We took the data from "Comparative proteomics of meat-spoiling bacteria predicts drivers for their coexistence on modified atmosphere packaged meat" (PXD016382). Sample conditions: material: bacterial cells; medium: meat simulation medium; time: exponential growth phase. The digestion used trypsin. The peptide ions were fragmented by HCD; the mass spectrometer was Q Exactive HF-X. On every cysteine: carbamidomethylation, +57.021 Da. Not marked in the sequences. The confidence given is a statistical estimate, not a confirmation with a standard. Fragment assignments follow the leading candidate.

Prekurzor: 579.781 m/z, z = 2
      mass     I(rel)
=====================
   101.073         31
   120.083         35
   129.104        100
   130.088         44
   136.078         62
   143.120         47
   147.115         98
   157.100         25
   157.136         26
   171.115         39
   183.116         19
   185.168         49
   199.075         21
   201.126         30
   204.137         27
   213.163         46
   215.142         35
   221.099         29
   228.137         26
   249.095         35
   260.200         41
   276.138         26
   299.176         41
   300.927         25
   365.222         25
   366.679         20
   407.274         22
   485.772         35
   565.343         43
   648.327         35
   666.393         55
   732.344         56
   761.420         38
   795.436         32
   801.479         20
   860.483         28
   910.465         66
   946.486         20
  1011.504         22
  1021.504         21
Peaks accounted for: 147.115 y1 +K, 260.200 y2 +L, 407.274 y3 +F, 565.343 y5 +GT, 666.393 y6 +T, 795.436 y7 +E, 910.465 y8 +D, 249.095 b2 +M[Oxidation]T, 129.104 y1-H2O, 130.088 y1-NH3, 221.099 a2, 120.083 Imm-F
Peptide matches:
  M[Oxidation]TDETGTFLK | 0.99
Formula: C49H79N11O19S
Share of listed intensity explained: 40%
Taxon: Brochothrix thermosphacta
Stretches of unproven order: M1-T2, G6-T7